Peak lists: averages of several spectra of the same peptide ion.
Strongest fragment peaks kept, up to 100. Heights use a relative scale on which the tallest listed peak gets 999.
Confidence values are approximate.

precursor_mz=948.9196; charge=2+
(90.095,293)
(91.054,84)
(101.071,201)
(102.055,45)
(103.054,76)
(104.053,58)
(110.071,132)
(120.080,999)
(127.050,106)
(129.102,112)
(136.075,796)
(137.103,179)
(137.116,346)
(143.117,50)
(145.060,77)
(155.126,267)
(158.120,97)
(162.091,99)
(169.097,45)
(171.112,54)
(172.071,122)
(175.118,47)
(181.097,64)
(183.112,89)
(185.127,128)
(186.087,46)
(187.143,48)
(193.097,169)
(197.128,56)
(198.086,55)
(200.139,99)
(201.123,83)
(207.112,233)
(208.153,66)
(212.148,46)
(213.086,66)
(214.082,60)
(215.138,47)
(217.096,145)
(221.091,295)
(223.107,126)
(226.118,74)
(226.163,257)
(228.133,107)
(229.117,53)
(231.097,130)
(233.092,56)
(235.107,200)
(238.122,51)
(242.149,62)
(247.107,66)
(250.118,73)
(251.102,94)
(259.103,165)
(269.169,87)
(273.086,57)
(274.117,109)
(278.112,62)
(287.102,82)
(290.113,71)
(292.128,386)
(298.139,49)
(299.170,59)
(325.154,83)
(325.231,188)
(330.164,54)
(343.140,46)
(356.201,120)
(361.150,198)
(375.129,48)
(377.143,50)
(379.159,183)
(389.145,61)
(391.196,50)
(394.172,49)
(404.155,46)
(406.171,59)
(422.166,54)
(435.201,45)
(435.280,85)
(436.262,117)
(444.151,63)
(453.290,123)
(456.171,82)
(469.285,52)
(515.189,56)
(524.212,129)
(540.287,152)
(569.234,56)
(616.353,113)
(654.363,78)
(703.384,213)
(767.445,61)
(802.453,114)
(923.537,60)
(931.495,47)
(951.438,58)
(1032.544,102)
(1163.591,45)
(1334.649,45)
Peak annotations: 235.107 [b2]; 292.128 [b3]; 406.171 [b4]; 569.234 [b5]; 201.123 [y2-H2O]; 217.096 [b2-H2O]; 274.117 [b3-H2O]; 389.145 [b4-NH3]; 207.112 [a2]; 259.103 [internal-SGN]; 330.164 [internal-TEV]; 404.155 [internal-GNMT]; 422.166 [internal-SGNY]; 102.055 [imm(E)]; 104.053 [imm(M)]; 120.080 [imm(F)]; 136.075 [imm(Y)]
Candidate sequences:
1. FSGNYGNMTEVSYQ[Deamidated]VAK[Deamidated] [0.50]
2. FSGNYGN[Deamidated]MTEVSYQVAK[Deamidated] [0.35]
Organism: Escherichia coli

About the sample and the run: Species of origin: Escherichia coli. The method of fragmentation was HCD.